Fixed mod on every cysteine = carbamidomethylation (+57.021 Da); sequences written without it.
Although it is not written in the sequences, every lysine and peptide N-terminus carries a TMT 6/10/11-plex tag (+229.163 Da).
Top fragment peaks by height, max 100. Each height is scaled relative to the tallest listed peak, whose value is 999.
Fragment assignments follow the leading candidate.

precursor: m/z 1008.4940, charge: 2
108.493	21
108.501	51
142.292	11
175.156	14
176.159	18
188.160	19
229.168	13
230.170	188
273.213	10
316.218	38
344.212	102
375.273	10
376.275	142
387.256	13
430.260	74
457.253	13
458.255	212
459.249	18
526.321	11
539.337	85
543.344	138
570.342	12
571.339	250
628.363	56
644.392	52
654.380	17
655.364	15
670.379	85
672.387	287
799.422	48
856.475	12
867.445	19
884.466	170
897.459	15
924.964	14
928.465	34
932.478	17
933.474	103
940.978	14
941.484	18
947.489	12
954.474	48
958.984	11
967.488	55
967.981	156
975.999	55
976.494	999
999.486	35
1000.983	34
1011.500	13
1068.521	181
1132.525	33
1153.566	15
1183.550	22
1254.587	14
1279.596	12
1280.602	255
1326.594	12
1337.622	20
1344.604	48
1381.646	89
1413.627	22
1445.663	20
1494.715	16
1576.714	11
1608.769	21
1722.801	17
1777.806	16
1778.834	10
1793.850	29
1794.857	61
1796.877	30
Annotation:
  376.28 y1 +K
  539.34 y2 +Y
  670.38 y3 +M
  799.42 y4 +E
  928.47 y5 +E
  1132.53 y7 +GM(ox)
  1344.60 y9 +PD
  344.21 b1 +N
  458.26 b2 +N
  571.34 b3 +I
  672.39 b4 +T
  884.47 b6 +PD
  941.48 b7 +G
  1011.50 y6-CH4SO
  1068.52 y7-CH4SO
  1183.55 y8-CH4SO
  1280.60 y9-CH4SO
  1326.59 y9-H2O
  1381.65 y10-CH4SO
  1608.77 y12-CH4SO
  654.38 b4-H2O
  655.36 b4-NH3
  867.45 b6-NH3
  1153.57 b9-CH4SO
  1576.71 b12-CH4SO
  316.22 a1
  430.26 a2
  543.34 a3
  644.39 a4
  856.48 a6
  976.49 parent-CH4SO²⁺
  999.49 parent-H2O²⁺
  230.17 cleaved tag
Peptide candidates: {"NNITPDGM(ox)EEMYK": "99%"}
PTMs: oxidation on M8 | Theoretical neutral mass: 2014.9746 Da | Precursor error: -0.6 ppm | Share of listed intensity explained: 77% | Backbone bonds with an ion: 11 of 12 | Source protein: Large ribosomal subunit protein uL18 (RPL5, P22451) | Protein's organism: Gallus gallus | Observed mass: 2014.973 Da | Residues the ladder does not order: P5-D6

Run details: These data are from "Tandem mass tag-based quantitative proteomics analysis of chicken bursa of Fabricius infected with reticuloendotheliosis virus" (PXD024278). The sample is from Gallus gallus. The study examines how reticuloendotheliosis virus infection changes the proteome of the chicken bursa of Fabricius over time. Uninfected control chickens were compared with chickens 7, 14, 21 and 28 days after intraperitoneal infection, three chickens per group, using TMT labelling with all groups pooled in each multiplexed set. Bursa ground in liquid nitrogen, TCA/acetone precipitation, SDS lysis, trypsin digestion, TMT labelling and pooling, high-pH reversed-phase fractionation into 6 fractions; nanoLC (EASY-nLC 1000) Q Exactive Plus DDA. Sample conditions: strain: specific-pathogen-free chicken; material: bursa of Fabricius; fraction: 5. Protease for the digest: trypsin. Fragmentation by HCD; spectra measured on Q Exactive Plus.